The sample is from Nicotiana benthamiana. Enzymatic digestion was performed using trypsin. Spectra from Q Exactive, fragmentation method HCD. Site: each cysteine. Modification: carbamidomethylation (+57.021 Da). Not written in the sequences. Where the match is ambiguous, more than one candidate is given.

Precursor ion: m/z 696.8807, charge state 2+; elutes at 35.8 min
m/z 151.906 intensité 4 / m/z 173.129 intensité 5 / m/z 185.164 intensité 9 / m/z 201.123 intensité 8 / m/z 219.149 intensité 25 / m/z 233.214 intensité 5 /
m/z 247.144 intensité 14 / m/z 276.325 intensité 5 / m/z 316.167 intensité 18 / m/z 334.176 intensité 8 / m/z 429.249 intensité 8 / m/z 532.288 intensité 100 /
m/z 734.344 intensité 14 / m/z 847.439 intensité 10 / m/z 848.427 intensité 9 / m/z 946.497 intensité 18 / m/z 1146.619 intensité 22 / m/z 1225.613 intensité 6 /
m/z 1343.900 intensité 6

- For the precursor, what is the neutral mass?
  Multiplying (m/z − 1.00728) by 2 gives a neutral mass of 1391.747 Da.

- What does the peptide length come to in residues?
  Residues: 12.

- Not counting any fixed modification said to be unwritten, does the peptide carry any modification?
  No.

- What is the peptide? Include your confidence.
  FVSIVLSDPRPY
Confidence: 99%
Runners-up: none found

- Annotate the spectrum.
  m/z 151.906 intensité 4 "none" / m/z 173.129 intensité 5 "internal SI-CO" / m/z 185.164 intensité 9 "none" / m/z 201.123 intensité 8 "internal SI" / m/z 219.149 intensité 25 "a2" / m/z 233.214 intensité 5 "none" /
m/z 247.144 intensité 14 "b2" / m/z 276.325 intensité 5 "none" / m/z 316.167 intensité 18 "b3-H2O" / m/z 334.176 intensité 8 "b3" / m/z 429.249 intensité 8 "b4-H2O" / m/z 532.288 intensité 100 "y4" /
m/z 734.344 intensité 14 "y6" / m/z 847.439 intensité 10 "y7" / m/z 848.427 intensité 9 "none" / m/z 946.497 intensité 18 "y8" / m/z 1146.619 intensité 22 "y10" / m/z 1225.613 intensité 6 "none" /
m/z 1343.900 intensité 6 "none"

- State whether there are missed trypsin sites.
  No missed cleavages.

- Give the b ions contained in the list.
  b2 and b3.

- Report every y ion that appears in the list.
  y4, y6, y7, y8 and y10.

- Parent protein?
  Nematode resistance protein-like HSPRO2 (LOC104212621, A0A1U7UW23, Nicotiana sylvestris), residues 92 to 103; the same sequence is also encoded elsewhere (other genes: 1).